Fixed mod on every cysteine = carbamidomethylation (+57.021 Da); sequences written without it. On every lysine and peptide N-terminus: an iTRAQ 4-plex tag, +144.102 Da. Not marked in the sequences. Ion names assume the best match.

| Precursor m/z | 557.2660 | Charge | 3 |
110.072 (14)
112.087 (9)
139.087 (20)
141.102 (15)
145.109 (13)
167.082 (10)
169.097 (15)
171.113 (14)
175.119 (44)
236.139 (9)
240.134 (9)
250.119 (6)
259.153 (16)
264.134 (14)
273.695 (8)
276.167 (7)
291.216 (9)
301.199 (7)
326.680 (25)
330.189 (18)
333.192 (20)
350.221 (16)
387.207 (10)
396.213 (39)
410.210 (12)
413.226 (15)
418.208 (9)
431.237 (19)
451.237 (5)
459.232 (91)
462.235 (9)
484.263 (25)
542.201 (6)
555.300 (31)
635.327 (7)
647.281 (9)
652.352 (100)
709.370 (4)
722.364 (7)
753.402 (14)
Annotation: 175.119 (y1), 276.167 (y2), 413.226 (y3), 484.263 (y4), 555.300 (y5), 652.352 (y6), 326.680 (y6++), 753.402 (y7), 259.153 (b1), 330.189 (b2), 459.232 (b3), 635.327 (b5-H2O), 722.364 (b6-H3PO4), 431.237 (a3), 141.102 (internal-PA-CO), 169.097 (internal-PA), 240.134 (internal-PAA), 110.072 (immonium H), 112.087 (immonium R-NH3), 145.109 (intact tag)
Proposed peptide: NAEPPS(ph)PTPAAHTR 0.95
Mods: phosphorylation on S6; Chemical formula: C65[13C]3H109N21[15N]O25P; Backbone bonds with an ion: 10 of 13; Source protein: Adenylate cyclase type 6 (Adcy6, Q01341)

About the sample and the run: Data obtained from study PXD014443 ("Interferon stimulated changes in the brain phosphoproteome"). The sample was prepared from Mus musculus. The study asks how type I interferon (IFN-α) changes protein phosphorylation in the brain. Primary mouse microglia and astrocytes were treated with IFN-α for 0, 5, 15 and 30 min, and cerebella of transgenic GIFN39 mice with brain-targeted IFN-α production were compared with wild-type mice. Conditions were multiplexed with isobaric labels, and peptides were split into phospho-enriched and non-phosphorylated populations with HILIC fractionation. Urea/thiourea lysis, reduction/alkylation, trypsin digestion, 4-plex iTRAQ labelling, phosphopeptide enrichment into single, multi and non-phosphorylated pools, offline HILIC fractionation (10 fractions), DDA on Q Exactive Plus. For digestion, trypsin was used.